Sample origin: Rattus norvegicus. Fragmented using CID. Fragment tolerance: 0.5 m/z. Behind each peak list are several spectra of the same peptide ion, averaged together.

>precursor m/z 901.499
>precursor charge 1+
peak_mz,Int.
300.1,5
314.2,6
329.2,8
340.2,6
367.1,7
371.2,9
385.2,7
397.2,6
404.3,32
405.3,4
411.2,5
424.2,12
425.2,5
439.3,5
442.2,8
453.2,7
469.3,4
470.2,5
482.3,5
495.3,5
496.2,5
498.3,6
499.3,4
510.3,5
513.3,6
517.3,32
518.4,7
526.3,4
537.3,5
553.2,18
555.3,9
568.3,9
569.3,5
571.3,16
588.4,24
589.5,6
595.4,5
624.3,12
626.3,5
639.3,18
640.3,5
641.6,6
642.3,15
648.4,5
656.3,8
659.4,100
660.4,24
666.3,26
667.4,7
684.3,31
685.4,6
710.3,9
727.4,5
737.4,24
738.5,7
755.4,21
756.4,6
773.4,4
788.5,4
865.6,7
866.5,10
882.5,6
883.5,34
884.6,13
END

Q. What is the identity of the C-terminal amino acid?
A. The residue is lysine (K).

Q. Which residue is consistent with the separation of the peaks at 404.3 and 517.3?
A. The residue matching the gap of 113.0 is leucine or isoleucine (L/I), residue mass 113.1.

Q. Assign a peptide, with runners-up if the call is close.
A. LEAALGEAK (99%)

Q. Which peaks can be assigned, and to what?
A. y4 (404.3); y5 (517.3); y6 (588.4); y7 (659.4); b6 (555.3); b7 (684.3); b8 (755.4); y3-H2O (329.2); y6-NH3 (571.3); b7-H2O (666.3); b8-H2O (737.4); a7 (656.3); precursor-H2O (883.5); y4 13C (405.3); y5 13C (518.4); y6 13C (589.5); y7 13C (660.4); b7-H2O 13C (667.4); b7 13C (685.4); b8-H2O 13C (738.5); b8 13C (756.4)